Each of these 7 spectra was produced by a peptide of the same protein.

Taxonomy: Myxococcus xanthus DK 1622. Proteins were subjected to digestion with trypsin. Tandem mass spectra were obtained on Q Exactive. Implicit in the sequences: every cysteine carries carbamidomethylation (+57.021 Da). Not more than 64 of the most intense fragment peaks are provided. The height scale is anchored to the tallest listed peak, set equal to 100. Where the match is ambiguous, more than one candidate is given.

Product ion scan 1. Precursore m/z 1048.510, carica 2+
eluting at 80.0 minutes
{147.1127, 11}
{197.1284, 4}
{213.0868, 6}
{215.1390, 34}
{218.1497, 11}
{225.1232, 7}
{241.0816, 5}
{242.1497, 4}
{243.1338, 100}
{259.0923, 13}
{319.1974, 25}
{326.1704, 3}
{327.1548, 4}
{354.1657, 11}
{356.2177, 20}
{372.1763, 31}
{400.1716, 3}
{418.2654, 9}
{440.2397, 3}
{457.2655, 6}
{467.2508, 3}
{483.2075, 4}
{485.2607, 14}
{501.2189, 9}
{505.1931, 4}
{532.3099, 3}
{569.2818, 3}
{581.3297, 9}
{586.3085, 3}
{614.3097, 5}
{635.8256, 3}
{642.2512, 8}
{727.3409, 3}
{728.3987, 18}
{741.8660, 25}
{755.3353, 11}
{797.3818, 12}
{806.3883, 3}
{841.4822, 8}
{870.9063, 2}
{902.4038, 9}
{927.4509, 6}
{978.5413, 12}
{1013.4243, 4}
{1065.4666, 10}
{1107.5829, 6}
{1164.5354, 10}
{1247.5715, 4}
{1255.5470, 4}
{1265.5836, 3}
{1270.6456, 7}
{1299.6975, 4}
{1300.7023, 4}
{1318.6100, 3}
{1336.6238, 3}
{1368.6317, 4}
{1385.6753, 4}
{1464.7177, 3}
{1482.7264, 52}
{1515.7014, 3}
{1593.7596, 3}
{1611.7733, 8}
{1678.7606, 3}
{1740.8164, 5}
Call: LELEEPDYEHIFYVTAK
Confidence: very likely, 90%
Identified fragments: 147.1127: y1 | 213.0868: int PD | 215.1390: a2 | 218.1497: y2 | 225.1232: b2-H2O | 241.0816: int EE-H2O | 243.1338: b2 | 259.0923: int EE | 319.1974: y3 | 354.1657: int ELE-H2O | 356.2177: b3 | 372.1763: int ELE | 418.2654: y4 | 457.2655: a4 | 467.2508: b4-H2O | 485.2607: b4 | 501.2189: int ELEE | 505.1931: int EPDY | 581.3297: y5 | 635.8256: y10++ | 642.2512: int PDYEH | 728.3987: y6 | 741.8660: y12++ | 755.3353: int PDYEHI | 797.3818: y13-H2O++ | 806.3883: y13++ | 841.4822: y7 | 870.9063: y14++ | 927.4509: y15++ | 978.5413: y8 | 1107.5829: y9 | 1255.5470: b10 | 1270.6456: y10 | 1368.6317: b11 | 1385.6753: y11 | 1464.7177: y12-H2O | 1482.7264: y12 | 1515.7014: b12 | 1593.7596: y13-H2O | 1611.7733: y13 | 1678.7606: b13 | 1740.8164: y14

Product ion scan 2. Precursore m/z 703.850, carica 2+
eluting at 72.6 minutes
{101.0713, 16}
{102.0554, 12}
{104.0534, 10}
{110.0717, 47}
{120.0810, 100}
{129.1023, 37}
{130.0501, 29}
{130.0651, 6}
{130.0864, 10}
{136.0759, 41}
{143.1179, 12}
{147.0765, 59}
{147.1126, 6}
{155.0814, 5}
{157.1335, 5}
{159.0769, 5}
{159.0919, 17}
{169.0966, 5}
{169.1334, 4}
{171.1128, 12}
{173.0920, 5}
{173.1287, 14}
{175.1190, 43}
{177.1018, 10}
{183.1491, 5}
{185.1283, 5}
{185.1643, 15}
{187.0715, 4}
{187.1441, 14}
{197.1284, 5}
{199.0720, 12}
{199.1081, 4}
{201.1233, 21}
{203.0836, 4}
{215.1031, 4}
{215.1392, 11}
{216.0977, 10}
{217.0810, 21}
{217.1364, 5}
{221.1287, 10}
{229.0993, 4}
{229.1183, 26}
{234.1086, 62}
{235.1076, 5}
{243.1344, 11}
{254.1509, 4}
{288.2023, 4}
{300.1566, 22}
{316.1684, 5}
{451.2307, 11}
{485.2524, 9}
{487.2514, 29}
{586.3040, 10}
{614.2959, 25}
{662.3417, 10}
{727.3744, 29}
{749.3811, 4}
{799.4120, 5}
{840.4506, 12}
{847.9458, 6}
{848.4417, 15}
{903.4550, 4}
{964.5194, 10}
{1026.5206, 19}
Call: IEAHYLLEGFSQ
Confidence: near certain, 99%
Identified fragments: 101.0713: Q immonium | 102.0554: E immonium | 110.0717: H immonium | 120.0810: F immonium | 130.0501: y1-NH3 | 136.0759: Y immonium | 147.0765: y1 | 159.0769: int EG-CO | 187.0715: int EG | 215.1392: a2 | 216.0977: y2-H2O | 217.0810: y2-NH3 | 234.1086: y2 | 235.1076: int FS | 243.1344: b2 | 300.1566: int LEG | 451.2307: b4 | 485.2524: b8++ | 614.2959: b5 | 727.3744: b6 | 840.4506: b7 | 1026.5206: b9

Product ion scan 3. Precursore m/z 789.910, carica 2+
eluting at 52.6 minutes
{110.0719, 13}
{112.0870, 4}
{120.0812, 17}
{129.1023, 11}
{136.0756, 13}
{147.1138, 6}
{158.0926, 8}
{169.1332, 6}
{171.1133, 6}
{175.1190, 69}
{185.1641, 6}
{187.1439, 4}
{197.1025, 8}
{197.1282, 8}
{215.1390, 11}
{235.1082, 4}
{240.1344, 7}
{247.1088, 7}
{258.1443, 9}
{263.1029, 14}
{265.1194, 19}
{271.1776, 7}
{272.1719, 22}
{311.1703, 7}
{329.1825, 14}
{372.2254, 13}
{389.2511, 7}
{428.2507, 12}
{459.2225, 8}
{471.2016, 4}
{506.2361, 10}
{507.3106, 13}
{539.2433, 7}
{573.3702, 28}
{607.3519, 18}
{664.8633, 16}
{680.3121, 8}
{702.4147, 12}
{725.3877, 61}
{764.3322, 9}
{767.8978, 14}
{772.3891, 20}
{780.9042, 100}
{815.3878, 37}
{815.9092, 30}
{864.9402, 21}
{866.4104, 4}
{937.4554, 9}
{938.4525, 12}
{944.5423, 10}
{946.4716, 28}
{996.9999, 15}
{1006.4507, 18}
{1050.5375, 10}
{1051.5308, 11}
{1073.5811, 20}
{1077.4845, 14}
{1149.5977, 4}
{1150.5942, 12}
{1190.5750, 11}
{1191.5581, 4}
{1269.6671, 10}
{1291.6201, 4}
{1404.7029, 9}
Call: EYGREEIEAITLR
Confidence: near certain, 99%
Identified fragments: 112.0870: R-NH3 immonium | 136.0756: Y immonium | 158.0926: y1-NH3 | 175.1190: y1 | 187.1439: int IT-CO | 197.1282: int IT-H2O | 215.1390: int IT | 265.1194: a2 | 271.1776: y2-NH3 | 372.2254: y3-NH3 | 389.2511: y3 | 506.2361: b4 | 539.2433: b9++ | 573.3702: y5 | 702.4147: y6 | 725.3877: y12++ | 780.9042: precursor-H2O++ | 944.5423: y8 | 1006.4507: b8 | 1073.5811: y9 | 1077.4845: b9 | 1190.5750: b10 | 1269.6671: y11-NH3 | 1291.6201: b11 | 1404.7029: b12

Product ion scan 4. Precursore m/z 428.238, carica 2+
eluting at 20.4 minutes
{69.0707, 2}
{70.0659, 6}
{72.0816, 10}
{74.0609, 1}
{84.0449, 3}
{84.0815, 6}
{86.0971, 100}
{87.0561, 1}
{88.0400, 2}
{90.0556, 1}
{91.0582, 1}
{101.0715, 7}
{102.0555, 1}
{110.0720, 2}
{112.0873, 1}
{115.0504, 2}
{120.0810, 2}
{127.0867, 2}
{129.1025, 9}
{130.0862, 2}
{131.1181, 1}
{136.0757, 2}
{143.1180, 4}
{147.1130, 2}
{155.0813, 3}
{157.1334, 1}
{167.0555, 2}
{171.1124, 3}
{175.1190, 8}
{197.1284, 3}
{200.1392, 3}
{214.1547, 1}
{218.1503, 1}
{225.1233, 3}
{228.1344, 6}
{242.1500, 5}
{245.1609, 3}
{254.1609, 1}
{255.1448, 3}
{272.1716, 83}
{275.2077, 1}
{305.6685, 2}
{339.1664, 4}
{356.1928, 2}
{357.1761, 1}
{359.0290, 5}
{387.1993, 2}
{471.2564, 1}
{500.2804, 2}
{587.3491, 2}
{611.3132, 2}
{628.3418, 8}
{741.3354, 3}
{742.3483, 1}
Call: GGIQIDPR
Confidence: near certain, 99%
Identified fragments: 70.0659: P immonium | 84.0449: Q-NH3 immonium | 86.0971: L/I immonium | 87.0561: a2 | 88.0400: D immonium | 101.0715: Q immonium | 112.0873: R-NH3 immonium | 115.0504: b2 | 143.1180: int GI-CO | 171.1124: int GI | 175.1190: y1 | 200.1392: a3 | 214.1547: int IQ-CO | 228.1344: b3 | 242.1500: int IQ | 254.1609: y2-H2O | 255.1448: y2-NH3 | 272.1716: y2 | 305.6685: y5-H2O++ | 339.1664: b4-NH3 | 356.1928: b4 | 357.1761: int QID | 387.1993: y3 | 500.2804: y4 | 611.3132: y5-NH3 | 628.3418: y5

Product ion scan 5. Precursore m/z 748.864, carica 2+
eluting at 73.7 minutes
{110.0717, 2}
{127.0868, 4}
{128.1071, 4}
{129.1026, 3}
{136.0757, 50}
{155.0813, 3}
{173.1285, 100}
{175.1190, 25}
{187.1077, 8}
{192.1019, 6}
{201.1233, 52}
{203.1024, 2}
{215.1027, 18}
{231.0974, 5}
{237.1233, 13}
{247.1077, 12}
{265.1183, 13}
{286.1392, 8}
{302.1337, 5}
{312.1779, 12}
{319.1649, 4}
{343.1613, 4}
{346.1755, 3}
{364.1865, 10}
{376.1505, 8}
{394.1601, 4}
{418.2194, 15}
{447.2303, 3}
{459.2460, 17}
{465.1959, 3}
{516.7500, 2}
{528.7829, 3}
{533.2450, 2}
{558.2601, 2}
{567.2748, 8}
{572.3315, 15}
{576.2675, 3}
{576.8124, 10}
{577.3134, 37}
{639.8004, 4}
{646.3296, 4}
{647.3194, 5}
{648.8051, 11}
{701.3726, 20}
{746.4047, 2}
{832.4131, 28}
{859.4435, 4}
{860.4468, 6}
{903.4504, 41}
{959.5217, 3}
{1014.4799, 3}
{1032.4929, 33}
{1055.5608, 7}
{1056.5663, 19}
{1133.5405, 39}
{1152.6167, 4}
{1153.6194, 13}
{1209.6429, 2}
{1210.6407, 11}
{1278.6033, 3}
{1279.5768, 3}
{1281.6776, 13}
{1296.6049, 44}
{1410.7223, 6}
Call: TVYTEAMEIFHR
Confidence: near certain, 99%
Identified fragments: 110.0717: H immonium | 136.0757: Y immonium | 173.1285: a2 | 175.1190: y1 | 201.1233: b2 | 203.1024: int TE-CO | 231.0974: int TE | 237.1233: int YT-CO | 247.1077: int YT-H2O | 265.1183: int YT | 302.1337: int TEA | 312.1779: y2 | 346.1755: b3-H2O | 364.1865: b3 | 376.1505: int YTE-H2O | 394.1601: int YTE | 459.2460: y3 | 465.1959: int YTEA | 516.7500: y8++ | 567.2748: y9++ | 572.3315: y4 | 576.2675: b5-H2O | 639.8004: y10-H2O++ | 648.8051: y10++ | 701.3726: y5 | 832.4131: y6 | 903.4504: y7 | 1014.4799: y8-H2O | 1032.4929: y8 | 1133.5405: y9 | 1278.6033: y10-H2O | 1279.5768: y10-NH3 | 1296.6049: y10

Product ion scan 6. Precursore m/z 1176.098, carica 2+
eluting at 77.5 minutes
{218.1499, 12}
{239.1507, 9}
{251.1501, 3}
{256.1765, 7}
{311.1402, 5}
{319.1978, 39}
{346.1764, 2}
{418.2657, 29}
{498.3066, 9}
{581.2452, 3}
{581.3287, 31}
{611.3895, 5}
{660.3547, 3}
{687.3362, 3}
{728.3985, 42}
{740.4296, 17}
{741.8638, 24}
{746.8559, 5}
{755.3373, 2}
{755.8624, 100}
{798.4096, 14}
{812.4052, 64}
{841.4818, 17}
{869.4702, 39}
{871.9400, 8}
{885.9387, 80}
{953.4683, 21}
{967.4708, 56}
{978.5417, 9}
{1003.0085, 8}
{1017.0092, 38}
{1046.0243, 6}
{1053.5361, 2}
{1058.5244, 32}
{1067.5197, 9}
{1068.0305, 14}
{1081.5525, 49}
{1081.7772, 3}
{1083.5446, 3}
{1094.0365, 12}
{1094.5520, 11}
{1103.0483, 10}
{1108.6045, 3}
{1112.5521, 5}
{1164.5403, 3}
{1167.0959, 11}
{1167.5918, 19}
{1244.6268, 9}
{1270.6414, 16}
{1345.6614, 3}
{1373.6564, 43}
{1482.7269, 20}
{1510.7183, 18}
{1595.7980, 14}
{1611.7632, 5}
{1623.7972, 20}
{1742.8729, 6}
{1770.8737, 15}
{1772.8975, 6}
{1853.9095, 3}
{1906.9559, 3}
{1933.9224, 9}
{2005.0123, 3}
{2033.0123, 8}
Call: VRLELEEPDYEHIFYVTAK
Confidence: near certain, 99%
Identified fragments: 218.1499: y2 | 239.1507: b2-NH3 | 251.1501: int HI | 256.1765: b2 | 311.1402: int FY | 319.1978: y3 | 418.2657: y4 | 498.3066: b4 | 581.3287: y5 | 611.3895: b5 | 687.3362: b11++ | 728.3985: y6 | 740.4296: b6 | 741.8638: y12++ | 746.8559: b12-H2O++ | 755.3373: int PDYEHI | 755.8624: b12++ | 812.4052: b13++ | 841.4818: y7 | 869.4702: b7 | 885.9387: b14++ | 967.4708: b15++ | 978.5417: y8 | 1017.0092: b16++ | 1058.5244: b17-H2O++ | 1067.5197: b17++ | 1068.0305: b17++ isotope | 1081.5525: b9 | 1094.0365: b18-H2O++ | 1103.0483: b18++ | 1167.0959: precursor-H2O++ | 1167.5918: precursor-NH3++ | 1244.6268: b10 | 1270.6414: y10 | 1345.6614: a11 | 1373.6564: b11 | 1482.7269: y12 | 1510.7183: b12 | 1595.7980: a13 | 1611.7632: y13 | 1623.7972: b13 | 1742.8729: a14 | 1770.8737: b14 | 1853.9095: y15 | 1933.9224: b15 | 2005.0123: a16 | 2033.0123: b16

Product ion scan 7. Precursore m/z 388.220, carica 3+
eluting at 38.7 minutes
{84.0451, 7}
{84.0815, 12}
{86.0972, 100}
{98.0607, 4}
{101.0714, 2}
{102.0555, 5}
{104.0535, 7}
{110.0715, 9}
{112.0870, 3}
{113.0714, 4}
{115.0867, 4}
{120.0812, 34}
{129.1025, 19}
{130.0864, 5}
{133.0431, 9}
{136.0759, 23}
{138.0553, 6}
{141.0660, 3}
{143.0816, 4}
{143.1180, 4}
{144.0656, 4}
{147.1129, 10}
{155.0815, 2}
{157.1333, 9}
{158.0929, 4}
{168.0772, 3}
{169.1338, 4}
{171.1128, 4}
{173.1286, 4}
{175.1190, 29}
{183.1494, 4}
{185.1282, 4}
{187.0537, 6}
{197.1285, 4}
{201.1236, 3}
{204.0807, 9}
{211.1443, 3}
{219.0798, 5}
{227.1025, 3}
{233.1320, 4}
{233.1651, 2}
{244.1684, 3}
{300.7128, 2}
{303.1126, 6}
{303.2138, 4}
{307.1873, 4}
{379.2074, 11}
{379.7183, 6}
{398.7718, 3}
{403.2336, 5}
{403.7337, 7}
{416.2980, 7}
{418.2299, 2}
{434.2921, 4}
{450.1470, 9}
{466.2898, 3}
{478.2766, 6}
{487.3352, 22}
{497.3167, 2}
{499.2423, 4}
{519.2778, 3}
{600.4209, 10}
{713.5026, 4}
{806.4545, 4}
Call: CAAM(+15.99)ILALKR
Confidence: near certain, 99%
Identified fragments: 84.0815: K-NH3 immonium | 86.0972: L/I immonium | 104.0535: M immonium | 112.0870: R-NH3 immonium | 115.0867: int AA-CO | 133.0431: a1 | 143.0816: int AA | 157.1333: int LA-CO | 158.0929: y1-NH3 | 175.1190: y1 | 185.1282: int LA | 204.0807: a2 | 219.0798: int AM(+15.99) | 244.1684: y4++ | 300.7128: y5++ | 303.1126: b3 | 303.2138: y2 | 416.2980: y3 | 434.2921: y8-CH4SO++ | 450.1470: b4 | 466.2898: y8++ | 487.3352: y4 | 600.4209: y5 | 713.5026: y6

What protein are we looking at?
Glu/Leu/Phe/Val dehydrogenase family protein (MXAN_4327, Q1D4C2).

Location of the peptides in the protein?
TVYTEAMEIFHR (11-22), VRLELEEPDYEHIFYVTAK (33-51), LELEEPDYEHIFYVTAK (35-51), GGIQIDPR (178-185), EYGREEIEAITLR (186-198), CAAMILALKR (488-497), IEAHYLLEGFSQ (498-509).

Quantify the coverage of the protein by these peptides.
74 of 509 residues; coverage 15%.